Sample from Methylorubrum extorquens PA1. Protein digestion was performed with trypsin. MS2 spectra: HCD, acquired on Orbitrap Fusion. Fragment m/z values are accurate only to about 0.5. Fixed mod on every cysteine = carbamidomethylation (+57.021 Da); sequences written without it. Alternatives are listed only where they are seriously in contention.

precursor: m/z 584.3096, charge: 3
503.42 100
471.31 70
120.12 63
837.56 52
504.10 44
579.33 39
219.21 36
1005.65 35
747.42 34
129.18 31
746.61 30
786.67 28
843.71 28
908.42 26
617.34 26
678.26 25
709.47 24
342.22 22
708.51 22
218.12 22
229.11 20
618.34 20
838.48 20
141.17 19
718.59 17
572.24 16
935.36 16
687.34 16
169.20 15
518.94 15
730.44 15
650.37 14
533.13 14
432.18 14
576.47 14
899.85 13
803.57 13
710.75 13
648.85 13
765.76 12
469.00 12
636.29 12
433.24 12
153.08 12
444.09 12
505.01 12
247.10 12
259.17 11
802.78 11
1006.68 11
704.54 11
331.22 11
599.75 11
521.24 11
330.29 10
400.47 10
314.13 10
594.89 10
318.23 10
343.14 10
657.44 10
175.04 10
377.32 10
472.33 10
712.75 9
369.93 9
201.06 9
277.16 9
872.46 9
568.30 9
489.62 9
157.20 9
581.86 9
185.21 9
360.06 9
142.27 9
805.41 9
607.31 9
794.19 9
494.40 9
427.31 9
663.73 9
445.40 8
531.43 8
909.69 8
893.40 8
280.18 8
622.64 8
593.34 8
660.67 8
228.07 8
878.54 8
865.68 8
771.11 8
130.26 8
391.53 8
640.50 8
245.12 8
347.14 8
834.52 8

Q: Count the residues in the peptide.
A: It has 15 residues.

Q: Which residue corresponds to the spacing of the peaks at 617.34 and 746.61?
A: Peak-to-peak difference 129.27; matches glutamate (E), residue mass 129.04.

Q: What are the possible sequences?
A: KFPMLEPAEEFTLAK
Confidence: 0.99

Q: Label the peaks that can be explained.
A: 120.12 is imm(F); 129.18 is y1-H2O; 218.12 is y2; 331.22 is y3; 432.18 is y4; 503.42 is y9(2+); 579.33 is y5; 617.34 is b5; 660.67 is b11(2+); 708.51 is y6; 746.61 is b6; 837.56 is y7; 838.48 is y7 13C; 908.42 is y8; 1005.65 is y9; 1006.68 is y9 13C

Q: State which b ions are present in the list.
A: b5, b6 and b11.

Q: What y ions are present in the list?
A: y2, y3, y4, y5, y6, y7, y8 and y9.